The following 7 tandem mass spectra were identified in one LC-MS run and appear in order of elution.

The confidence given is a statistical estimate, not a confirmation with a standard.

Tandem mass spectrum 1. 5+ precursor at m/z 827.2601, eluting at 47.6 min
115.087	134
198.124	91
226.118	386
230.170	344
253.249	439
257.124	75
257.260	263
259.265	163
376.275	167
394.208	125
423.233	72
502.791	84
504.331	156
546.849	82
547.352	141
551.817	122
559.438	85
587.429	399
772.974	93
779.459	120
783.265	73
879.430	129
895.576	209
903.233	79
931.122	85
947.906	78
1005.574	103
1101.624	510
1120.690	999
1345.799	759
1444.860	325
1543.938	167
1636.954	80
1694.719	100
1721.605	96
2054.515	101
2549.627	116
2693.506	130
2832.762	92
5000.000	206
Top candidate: [TMT6plex]-K[TMT6plex]PPNPQPQVVQQPPAQTQQQPQQPPQFQQK[TMT6plex] (90%)
Interpreted peaks: 198.124 (int PQ-CO); 226.118 (int PQ); 230.170 (cleaved tag); 257.124 (int QQ); 376.275 (y1); 394.208 (int QPPA); 502.791 (y6++); 504.331 (y2); 559.438 (a1); 587.429 (b1); 779.459 (y4); 895.576 (b4); 1101.624 (y7); 1120.690 (b6); 1345.799 (b8); 1444.860 (b9); 1543.938 (b10)

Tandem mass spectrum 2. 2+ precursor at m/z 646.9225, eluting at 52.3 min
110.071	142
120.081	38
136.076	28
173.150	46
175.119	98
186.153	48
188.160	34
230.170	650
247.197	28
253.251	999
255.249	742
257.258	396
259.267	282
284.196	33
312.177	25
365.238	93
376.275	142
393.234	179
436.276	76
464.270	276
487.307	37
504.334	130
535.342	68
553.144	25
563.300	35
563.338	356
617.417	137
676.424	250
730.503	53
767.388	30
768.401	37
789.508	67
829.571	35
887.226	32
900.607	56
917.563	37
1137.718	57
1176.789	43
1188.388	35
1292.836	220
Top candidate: [TMT6plex]-YAVIIQK[TMT6plex] (99%)
Interpreted peaks: 136.076 (imm Y); 230.170 (cleaved tag); 284.196 (int AVI); 365.238 (a1); 376.275 (y1); 393.234 (b1); 436.276 (a2); 464.270 (b2); 487.307 (y2-NH3); 504.334 (y2); 535.342 (a3); 563.338 (b3); 617.417 (y3); 676.424 (b4); 730.503 (y4); 789.508 (b5); 829.571 (y5); 900.607 (y6); 917.563 (b6); 1292.836 (prec)

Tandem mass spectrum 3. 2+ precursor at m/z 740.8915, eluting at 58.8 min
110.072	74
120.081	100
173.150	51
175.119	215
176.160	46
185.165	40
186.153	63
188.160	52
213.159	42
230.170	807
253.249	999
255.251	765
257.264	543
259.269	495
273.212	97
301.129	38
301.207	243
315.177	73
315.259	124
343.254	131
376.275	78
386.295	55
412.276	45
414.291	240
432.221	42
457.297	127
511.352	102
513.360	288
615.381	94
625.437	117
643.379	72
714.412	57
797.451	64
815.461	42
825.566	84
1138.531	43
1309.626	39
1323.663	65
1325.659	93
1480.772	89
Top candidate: [TMT6plex]-LNWATFSAGER (99%)
Interpreted peaks: 120.081 (imm F); 175.119 (y1); 230.170 (cleaved tag); 315.259 (a1); 343.254 (b1); 432.221 (y4); 457.297 (b2); 615.381 (a3); 643.379 (b3); 714.412 (b4); 797.451 (b5-H2O); 815.461 (b5); 1138.531 (y10); 1480.772 (prec)

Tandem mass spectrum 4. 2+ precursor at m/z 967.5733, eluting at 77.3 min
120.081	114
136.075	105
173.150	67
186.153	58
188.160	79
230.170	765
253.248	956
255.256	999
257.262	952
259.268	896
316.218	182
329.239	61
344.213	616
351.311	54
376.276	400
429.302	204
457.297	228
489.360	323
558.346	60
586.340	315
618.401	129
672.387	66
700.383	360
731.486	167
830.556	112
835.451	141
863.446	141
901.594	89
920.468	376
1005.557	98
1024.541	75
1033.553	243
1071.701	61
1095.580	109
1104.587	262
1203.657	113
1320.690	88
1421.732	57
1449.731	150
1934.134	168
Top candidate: [TMT6plex]-NIENYGLAVLEIK[TMT6plex] (99%)
Interpreted peaks: 136.075 (imm Y); 230.170 (cleaved tag); 316.218 (a1); 344.213 (b1); 376.276 (y1); 429.302 (a2); 457.297 (b2); 489.360 (y2); 558.346 (a3); 586.340 (b3); 618.401 (y3); 672.387 (a4); 700.383 (b4); 731.486 (y4); 830.556 (y5); 835.451 (a5); 863.446 (b5); 901.594 (y6); 920.468 (b6); 1005.557 (a7); 1033.553 (b7); 1071.701 (y8); 1104.587 (b8); 1203.657 (b9); 1934.134 (prec)

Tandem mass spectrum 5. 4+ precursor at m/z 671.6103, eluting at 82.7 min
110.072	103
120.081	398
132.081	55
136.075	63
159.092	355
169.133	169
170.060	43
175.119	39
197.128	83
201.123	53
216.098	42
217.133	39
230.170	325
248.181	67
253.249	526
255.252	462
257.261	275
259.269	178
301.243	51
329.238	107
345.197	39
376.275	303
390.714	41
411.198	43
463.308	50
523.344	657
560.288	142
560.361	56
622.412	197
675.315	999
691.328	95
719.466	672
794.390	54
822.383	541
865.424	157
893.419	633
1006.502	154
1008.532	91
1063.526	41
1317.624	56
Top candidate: [TMT6plex]-GSADDFAIGGTGGVTGVSWPVFK[TMT6plex] (90%)
Interpreted peaks: 120.081 (imm F); 159.092 (imm W); 169.133 (int PV-CO); 197.128 (int PV); 201.123 (int VT); 216.098 (int GGT); 230.170 (cleaved tag); 376.275 (y1); 523.344 (y2); 560.288 (b4); 622.412 (y3); 675.315 (b5); 719.466 (y4); 794.390 (a6); 822.383 (b6); 865.424 (a7); 893.419 (b7); 1006.502 (b8); 1063.526 (b9); 1317.624 (b13-H2O)

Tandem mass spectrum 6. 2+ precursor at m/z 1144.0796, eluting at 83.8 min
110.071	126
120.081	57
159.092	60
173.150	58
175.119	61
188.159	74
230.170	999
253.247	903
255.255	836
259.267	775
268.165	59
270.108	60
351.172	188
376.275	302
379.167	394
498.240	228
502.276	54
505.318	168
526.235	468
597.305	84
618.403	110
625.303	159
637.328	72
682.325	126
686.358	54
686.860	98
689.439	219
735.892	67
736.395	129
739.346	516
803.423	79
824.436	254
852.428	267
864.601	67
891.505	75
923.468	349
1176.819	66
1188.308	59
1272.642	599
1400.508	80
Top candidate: [+229.1629]-C[+45.9877]FVGGLAWATDSDALEK[+229.1629] (90%)
Interpreted peaks: 120.081 (imm F); 159.092 (imm W); 230.170 (cleaved tag); 351.172 (a1); 376.275 (y1); 379.167 (b1); 498.240 (a2); 505.318 (y2); 526.235 (b2); 597.305 (a3); 618.403 (y3); 625.303 (b3); 682.325 (b4); 689.439 (y4); 739.346 (b5); 803.423 (y13++); 824.436 (a6); 852.428 (b6); 891.505 (y6); 923.468 (b7)

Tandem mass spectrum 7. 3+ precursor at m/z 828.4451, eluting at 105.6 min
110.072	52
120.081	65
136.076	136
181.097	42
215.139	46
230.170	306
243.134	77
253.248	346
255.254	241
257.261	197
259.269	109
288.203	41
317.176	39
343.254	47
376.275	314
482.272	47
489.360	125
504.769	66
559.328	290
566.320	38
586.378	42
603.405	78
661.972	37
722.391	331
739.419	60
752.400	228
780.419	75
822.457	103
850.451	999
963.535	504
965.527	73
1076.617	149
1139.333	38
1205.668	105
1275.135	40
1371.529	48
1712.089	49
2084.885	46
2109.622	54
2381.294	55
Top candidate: [+229.1629]-ISEYQIIEIAENVC[+45.9877]NLK[+229.1629] (90%)
Interpreted peaks: 136.076 (imm Y); 215.139 (int IE-CO); 230.170 (cleaved tag); 243.134 (int IE); 343.254 (b1); 376.275 (y1); 489.360 (y2); 559.328 (b3); 586.378 (y3-NH3); 603.405 (y3); 722.391 (b4); 752.400 (y4); 822.457 (a5); 850.451 (b5); 963.535 (b6); 1076.617 (b7); 1205.668 (b8)

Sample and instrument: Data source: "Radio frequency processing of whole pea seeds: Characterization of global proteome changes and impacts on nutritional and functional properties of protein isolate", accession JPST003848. The sample derives from Lathyrus oleraceus subsp. oleraceus. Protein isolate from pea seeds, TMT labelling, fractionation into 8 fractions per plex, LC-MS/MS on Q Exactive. Experimental condition: material: seed protein isolate. Protease: trypsin. Which instrument? Q Exactive.